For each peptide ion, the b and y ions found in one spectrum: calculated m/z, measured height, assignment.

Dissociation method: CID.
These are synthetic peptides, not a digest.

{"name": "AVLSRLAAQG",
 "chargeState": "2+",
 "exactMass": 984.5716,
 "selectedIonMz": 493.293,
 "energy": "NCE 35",
 "peaks": {"171.113": [600, "b2"],"204.098": [800, "y2"],"275.135": [2500, "y3"],"284.197": [400, "b3"],"346.172": [600, "y4"],"356.229": [400, "b7^2+"],"371.229": [600, "b4"],"391.748": [700, "b8^2+"],"408.240": [2700, "y8^2+"],"455.777": [10000, "b9^2+"],"457.775": [900, "y9^2+"],"459.256": [800, "y5"],"527.330": [500, "b5"],"615.357": [600, "y6"],"640.414": [1400, "b6"],"702.389": [2000, "y7"],"711.451": [6201, "b7"],"782.488": [2700, "b8"],"815.473": [2000, "y8"]}}

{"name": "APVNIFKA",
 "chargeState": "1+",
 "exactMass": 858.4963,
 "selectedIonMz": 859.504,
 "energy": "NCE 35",
 "peaks": {"268.166": [200, "b3"],"365.218": [1200, "y3"],"382.208": [1899, "b4"],"478.302": [3601, "y4"],"495.293": [7598, "b5"],"592.345": [3999, "y5"],"642.361": [9199, "b6"],"691.414": [900, "y6"],"770.456": [10000, "b7"],"788.466": [1300, "y7"]}}

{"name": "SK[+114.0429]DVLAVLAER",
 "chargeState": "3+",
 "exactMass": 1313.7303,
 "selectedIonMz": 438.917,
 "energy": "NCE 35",
 "peaks": {"175.119": [300, "y1"],"188.103": [100, "y3^2+"],"244.645": [2300, "y4^2+"],"294.179": [2600, "y5^2+"],"304.162": [1500, "y2"],"329.182": [1200, "b5^2+"],"330.177": [300, "b2"],"364.701": [2000, "b6^2+"],"375.199": [10000, "y3"],"414.235": [7798, "b7^2+"],"445.204": [200, "b3"],"470.777": [6699, "b8^2+"],"488.283": [5898, "y4"],"506.295": [2500, "b9^2+"],"544.273": [800, "b4"],"570.817": [300, "b10^2+"],"587.351": [1500, "y5"],"614.356": [100, "y10^2+"],"657.357": [800, "b5"],"658.388": [1100, "y6"],"728.394": [2600, "b6"],"827.462": [2500, "b7"]}}

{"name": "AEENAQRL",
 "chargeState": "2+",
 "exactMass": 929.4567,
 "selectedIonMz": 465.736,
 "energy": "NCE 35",
 "peaks": {"201.087": [5898, "b2"],"244.153": [400, "y4^2+"],"288.203": [5400, "y2"],"330.130": [1700, "b3"],"365.696": [2400, "y6^2+"],"400.188": [5400, "b7^2+"],"416.262": [6201, "y3"],"430.217": [1000, "y7^2+"],"444.173": [1400, "b4"],"487.299": [3601, "y4"],"515.210": [2500, "b5"],"601.342": [5498, "y5"],"643.268": [1400, "b6"],"730.384": [10000, "y6"],"799.369": [800, "b7"]}}

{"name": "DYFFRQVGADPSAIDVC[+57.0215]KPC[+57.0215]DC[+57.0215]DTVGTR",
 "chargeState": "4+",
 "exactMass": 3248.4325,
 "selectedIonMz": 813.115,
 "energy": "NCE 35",
 "peaks": {"276.167": [100, "y2"],"279.098": [200, "b2"],"333.188": [100, "y3"],"404.685": [100, "y7^2+"],"426.166": [500, "b3"],"429.201": [200, "b6^2+"],"432.257": [200, "y4"],"478.735": [500, "b7^2+"],"507.246": [200, "b8^2+"],"533.304": [400, "y5"],"542.764": [600, "b9^2+"],"590.740": [1100, "y10^2+"],"599.264": [400, "y15^3+"],"600.278": [1400, "b10^2+"],"648.331": [400, "y6"],"651.954": [200, "y17^3+"],"654.787": [900, "y11^2+"],"684.305": [10000, "y18^3+"],"690.663": [400, "b18^3+"],"692.320": [700, "b12^2+"],"722.647": [1899, "y19^3+"],"727.839": [2000, "b13^2+"],"729.336": [700, "b5"],"734.802": [2600, "y12^2+"],"746.326": [600, "y20^3+"],"765.333": [1000, "y21^3+"],"776.358": [900, "b20^3+"],"784.381": [5498, "b14^2+"],"798.356": [1700, "y22^3+"],"841.894": [8198, "b15^2+"],"857.394": [500, "b6"],"891.428": [1200, "b16^2+"],"893.076": [800, "y24^3+"],"898.392": [5498, "y15^2+"],"906.386": [200, "b23^3+"],"923.389": [300, "y8"],"933.911": [2400, "y16^2+"],"940.068": [600, "b24^3+"],"942.099": [1000, "y25^3+"],"956.462": [2000, "b7"],"971.444": [200, "b17^2+"],"973.091": [600, "b25^3+"],"977.427": [1300, "y17^2+"],"991.121": [2500, "y26^3+"],"992.098": [700, "b26^3+"],"1013.484": [800, "b8"],"1025.953": [6001, "y18^2+"],"1035.491": [400, "b18^2+"],"1045.476": [300, "y27^3+"],"1083.419": [1200, "y9"],"1084.521": [1700, "b9"],"1118.985": [200, "y20^2+"],"1147.496": [900, "y21^2+"],"1180.472": [400, "y10"],"1199.548": [3401, "b10"]}}

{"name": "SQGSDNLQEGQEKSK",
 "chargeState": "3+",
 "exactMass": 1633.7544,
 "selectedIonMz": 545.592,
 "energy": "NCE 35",
 "peaks": {"216.098": [600, "b2"],"580.799": [200, "y10^2+"],"638.312": [200, "y11^2+"],"681.828": [400, "y12^2+"],"701.316": [300, "b13^2+"],"710.339": [10000, "y13^2+"]}}

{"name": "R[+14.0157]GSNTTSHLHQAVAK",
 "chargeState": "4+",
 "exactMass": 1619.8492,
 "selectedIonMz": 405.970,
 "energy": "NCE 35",
 "peaks": {"147.113": [200, "y1"],"218.150": [400, "y2"],"228.146": [300, "b2"],"256.157": [400, "y7^3+"],"258.661": [700, "y5^2+"],"265.638": [300, "b5^2+"],"301.843": [700, "y8^3+"],"315.178": [600, "b3"],"316.162": [300, "b6^2+"],"317.218": [500, "y3"],"323.502": [500, "b9^3+"],"327.190": [800, "y6^2+"],"330.854": [700, "y9^3+"],"359.678": [700, "b7^2+"],"364.537": [700, "y10^3+"],"369.188": [1500, "b10^3+"],"383.732": [1400, "y7^2+"],"388.255": [10000, "y4"],"411.874": [800, "b11^3+"],"428.207": [300, "b8^2+"],"429.220": [2000, "b4"],"435.553": [1200, "b12^3+"],"436.234": [400, "y12^3+"],"452.262": [2200, "y8^2+"],"465.244": [100, "y13^3+"],"468.576": [1100, "b13^3+"],"484.251": [200, "y14^3+"],"484.749": [500, "b9^2+"],"492.255": [1700, "b14^3+"],"495.778": [6401, "y9^2+"],"516.314": [900, "y5"],"530.268": [1100, "b5"],"546.301": [4099, "y10^2+"],"553.279": [1801, "b10^2+"],"596.825": [500, "y11^2+"],"631.316": [100, "b6"],"653.373": [800, "y6"],"653.847": [200, "y12^2+"],"702.361": [200, "b13^2+"],"766.457": [300, "y7"]}}

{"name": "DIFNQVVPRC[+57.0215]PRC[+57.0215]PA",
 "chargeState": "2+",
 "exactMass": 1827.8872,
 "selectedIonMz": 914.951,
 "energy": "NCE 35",
 "peaks": {"490.230": [100, "b4"],"503.239": [200, "y4"],"507.242": [300, "y8^2+"],"556.776": [200, "y9^2+"],"600.292": [900, "y5"],"606.310": [200, "y10^2+"],"618.288": [400, "b5"],"670.340": [400, "y11^2+"],"717.357": [500, "b6"],"727.361": [400, "y12^2+"],"741.885": [1801, "b12^2+"],"760.323": [700, "y6"],"800.895": [1300, "y13^2+"],"816.425": [300, "b7"],"821.901": [1100, "b13^2+"],"857.437": [10000, "y14^2+"],"870.427": [1801, "b14^2+"],"1013.477": [500, "y8"],"1069.579": [400, "b9"],"1112.545": [200, "y9"],"1211.614": [100, "y10"],"1229.609": [400, "b10"]}}